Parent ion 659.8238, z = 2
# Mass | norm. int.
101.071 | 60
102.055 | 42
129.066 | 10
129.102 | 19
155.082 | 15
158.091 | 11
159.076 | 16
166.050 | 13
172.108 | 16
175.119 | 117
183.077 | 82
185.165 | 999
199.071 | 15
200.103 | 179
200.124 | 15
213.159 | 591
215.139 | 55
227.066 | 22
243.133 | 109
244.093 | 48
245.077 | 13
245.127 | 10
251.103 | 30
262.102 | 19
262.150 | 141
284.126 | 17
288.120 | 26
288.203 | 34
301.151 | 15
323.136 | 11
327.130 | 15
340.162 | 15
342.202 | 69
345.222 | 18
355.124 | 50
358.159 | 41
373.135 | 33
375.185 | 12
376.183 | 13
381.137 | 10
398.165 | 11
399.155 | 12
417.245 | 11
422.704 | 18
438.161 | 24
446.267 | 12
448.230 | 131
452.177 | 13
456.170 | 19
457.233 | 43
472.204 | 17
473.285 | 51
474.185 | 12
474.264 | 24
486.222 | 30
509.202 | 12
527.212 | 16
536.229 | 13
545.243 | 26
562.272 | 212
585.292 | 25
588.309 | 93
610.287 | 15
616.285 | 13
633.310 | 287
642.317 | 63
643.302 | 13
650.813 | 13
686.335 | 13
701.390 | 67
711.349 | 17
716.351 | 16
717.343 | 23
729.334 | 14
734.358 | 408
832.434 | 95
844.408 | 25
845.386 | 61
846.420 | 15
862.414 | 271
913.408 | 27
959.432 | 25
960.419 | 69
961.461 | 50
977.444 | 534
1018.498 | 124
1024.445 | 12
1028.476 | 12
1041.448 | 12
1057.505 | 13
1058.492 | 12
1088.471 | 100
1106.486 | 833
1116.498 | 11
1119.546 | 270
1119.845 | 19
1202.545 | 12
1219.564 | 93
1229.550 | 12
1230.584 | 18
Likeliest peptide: VLEDQTANWSR
Reliability: 0.99
Alternative assignments: none
PTMs: none | Chemical formula: C56H87N17O20 | Mass error: +1.3 ppm | Explained intensity: 76% | Backbone bonds with an ion: 10 of 10 | Precursor neutral mass: 1317.633 Da
Peak labels: 101.071 [immonium Q], 102.055 [immonium E], 158.091 [y1-17], 175.119 [y1], 185.165 [a2], 213.159 [b2], 215.139 [LE-28 internal], 227.066 [ED-18 internal], 243.133 [LE internal], 244.093 [DQ internal], 245.077 [ED internal], 245.127 [y2-17], 262.150 [y2], 301.151 [QTA internal], 342.202 [b3], 355.124 [EDQ-18 internal], 358.159 [LED internal], 373.135 [EDQ internal], 422.704 [y7-18^2+], 448.230 [y3], 457.233 [b4], 474.185 [EDQT internal], 486.222 [LEDQ internal], 545.243 [y4-17], 562.272 [y4], 585.292 [b5], 610.287 [y10^2+], 616.285 [y5-17], 633.310 [y5], 650.813 [precursor-18^2+], 686.335 [b6], 716.351 [y6-18], 734.358 [y6], 844.408 [y7-18], 845.386 [y7-17], 862.414 [y7], 959.432 [y8-18], 960.419 [y8-17], 977.444 [y8], 1057.505 [b9], 1088.471 [y9-18], 1106.486 [y9], 1202.545 [y10-17], 1219.564 [y10]

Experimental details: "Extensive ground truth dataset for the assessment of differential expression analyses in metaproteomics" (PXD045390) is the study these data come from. Digestion protease: trypsin. Recorded with HCD fragmentation (instrument: Orbitrap Exploris 480).